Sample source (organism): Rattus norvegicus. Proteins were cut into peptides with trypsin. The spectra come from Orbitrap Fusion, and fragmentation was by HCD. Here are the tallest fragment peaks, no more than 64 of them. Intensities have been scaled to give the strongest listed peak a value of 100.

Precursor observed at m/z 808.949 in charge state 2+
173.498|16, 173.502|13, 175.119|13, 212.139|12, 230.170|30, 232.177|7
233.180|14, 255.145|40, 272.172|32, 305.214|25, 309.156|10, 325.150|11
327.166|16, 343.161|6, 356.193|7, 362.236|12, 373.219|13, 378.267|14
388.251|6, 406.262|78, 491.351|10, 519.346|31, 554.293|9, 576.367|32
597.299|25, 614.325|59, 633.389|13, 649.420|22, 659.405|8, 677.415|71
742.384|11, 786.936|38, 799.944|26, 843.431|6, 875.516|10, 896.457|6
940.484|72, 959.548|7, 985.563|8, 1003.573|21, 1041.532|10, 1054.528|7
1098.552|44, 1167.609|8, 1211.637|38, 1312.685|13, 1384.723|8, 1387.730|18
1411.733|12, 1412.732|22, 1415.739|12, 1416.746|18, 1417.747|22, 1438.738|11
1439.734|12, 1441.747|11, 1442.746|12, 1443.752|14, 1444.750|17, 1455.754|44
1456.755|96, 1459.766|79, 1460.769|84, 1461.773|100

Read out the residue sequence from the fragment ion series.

The precursor's neutral mass is 1615.883 Da, given m/z 808.949 and charge 2+.

In the y series, reading runs from the C-terminus and begins at water plus a proton (19.018):
y1 175.119: +156.101 = R
y2 272.172: +97.053 = P
y3 373.219: +101.047 = T
y? 614.325: +241.106 = an unassigned stretch
y? 742.384: +128.059 = Q
y? 843.431: +101.047 = T
y? 940.484: +97.053 = P
y? 1041.532: +101.048 = T
y? 1098.552: +57.020 = G
y? 1211.637: +113.085 = L/I
Delta (MH+ - last y): 405.25 = T with the terminal +304.21

b series, read from the N-terminus, starting from a proton (1.007):
b1 406.262: +405.255 = T with the terminal +304.21
b2 519.346: +113.084 = L/I
b3 576.367: +57.021 = G
b4 677.415: +101.048 = T
b6 875.516: +198.101 = a gap, perhaps P + T
b7 1003.573: +128.057 = Q

What the steps support is [TMTpro]-TLGTPTQ(241.106 Da)TPR; they leave the rest open. Read L as L or I.

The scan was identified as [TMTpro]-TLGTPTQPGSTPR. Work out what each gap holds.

PGS weighs 241.106, for the gap of 241.106.
Peptide mass: 1615.885 Da (calculated).

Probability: 0.99
Assigned peaks: y1 175.119, y2 272.172, y3 373.219, y6 614.325, y7 742.384, y8 843.431, y9 940.484, y10 1041.532, y11 1098.552, y12 1211.637, b1 406.262, b2 519.346, b3 576.367, b4 677.415, b6 875.516, b7 1003.573, y2-NH3 255.145, y3-NH3 356.193, y6-NH3 597.299, b4-H2O 659.405, b7-H2O 985.563, a1 378.267, a2 491.351, a4 649.420, precursor-H2O++ 799.944, internal-PTQ-H2O 309.156, internal-PTQ 327.166, internal-PGST 343.161, whole tag 305.214